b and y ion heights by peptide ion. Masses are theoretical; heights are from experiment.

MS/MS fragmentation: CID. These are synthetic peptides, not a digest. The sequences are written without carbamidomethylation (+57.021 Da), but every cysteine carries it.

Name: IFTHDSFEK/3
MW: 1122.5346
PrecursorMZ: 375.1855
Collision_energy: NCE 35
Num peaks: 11
250.137 2 b4²⁺
261.160 6 b2
307.650 2 b5²⁺
381.674 4 y6²⁺
423.224 3 y3
432.198 45 y7²⁺
489.222 1 b8²⁺
505.733 100 y8²⁺
510.256 2 y4
625.283 3 y5
762.342 1 y6

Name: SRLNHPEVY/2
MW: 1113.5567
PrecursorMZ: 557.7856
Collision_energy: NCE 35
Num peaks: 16
281.150 4 y2
304.667 2 b5²⁺
353.193 2 b6²⁺
410.192 2 y3
417.714 87 b7²⁺
436.219 1 y7²⁺
467.249 100 b8²⁺
471.267 6 b4
507.245 33 y4
514.270 3 y8²⁺
608.326 69 b5
644.304 3 y5
705.379 2 b6
834.422 6 b7
871.431 1 y7
933.490 1 b8

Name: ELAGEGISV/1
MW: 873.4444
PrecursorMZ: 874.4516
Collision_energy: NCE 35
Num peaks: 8
371.193 2 b4
500.235 12 b5
504.266 4 y5
557.257 14 b6
561.288 15 y6
632.325 16 y7
670.341 100 b7
757.373 46 b8

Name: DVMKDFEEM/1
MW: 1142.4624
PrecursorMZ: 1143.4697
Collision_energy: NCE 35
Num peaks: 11
346.143 2 b3
408.144 1 y3
474.238 6 b4
555.212 2 y4
589.265 40 b5
736.333 27 b6
798.334 32 y6
865.376 39 b7
929.374 27 y7
994.419 100 b8
1028.443 18 y8

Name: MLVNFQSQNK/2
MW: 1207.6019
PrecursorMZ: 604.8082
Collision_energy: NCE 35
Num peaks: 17
245.132 35 b2
261.156 7 y2
344.200 22 b3
389.214 5 y3
433.212 1 y7²⁺
458.243 13 b4
476.246 50 y4
482.746 31 y8²⁺
539.288 13 y9²⁺
733.370 22 b6
751.373 34 y6
820.402 4 b7
865.416 100 y7
948.461 10 b8
964.485 83 y8
1062.504 5 b9
1077.569 5 y9

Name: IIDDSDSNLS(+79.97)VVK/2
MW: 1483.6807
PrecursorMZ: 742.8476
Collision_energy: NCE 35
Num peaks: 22
227.175 6 b2
246.181 3 y2
342.202 6 b3
345.250 2 y3
413.707 11 y7²⁺
457.229 5 b4
471.221 1 y8²⁺
512.248 100 y4
544.261 4 b5
572.250 4 y10²⁺
625.332 4 y5
629.764 6 y11²⁺
659.288 10 b6
686.306 11 y12²⁺
826.407 9 y7
860.363 3 b8
941.434 9 y8
973.447 5 b9
1028.466 8 y9
1143.493 8 y10
1258.520 32 y11
1338.583 4 b12

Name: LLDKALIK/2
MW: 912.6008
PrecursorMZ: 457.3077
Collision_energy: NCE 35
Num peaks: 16
147.113 9 y1
227.175 17 b2
260.197 5 y2
342.202 7 b3
344.224 10 y6²⁺
373.281 3 y3
384.255 1 b7²⁺
400.766 37 y7²⁺
444.318 10 y4
470.297 1 b4
541.334 9 b5
572.413 15 y5
654.419 12 b6
687.440 100 y6
767.503 34 b7
800.524 12 y7

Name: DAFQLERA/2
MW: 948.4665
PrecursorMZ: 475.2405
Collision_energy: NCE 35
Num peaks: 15
187.071 10 b2
246.156 22 y2
308.674 3 y5²⁺
334.140 27 b3
375.199 53 y3
382.208 100 y6²⁺
417.727 3 y7²⁺
430.717 88 b7²⁺
462.198 20 b4
488.283 66 y4
575.282 27 b5
616.341 53 y5
704.325 14 b6
763.410 21 y6
860.426 2 b7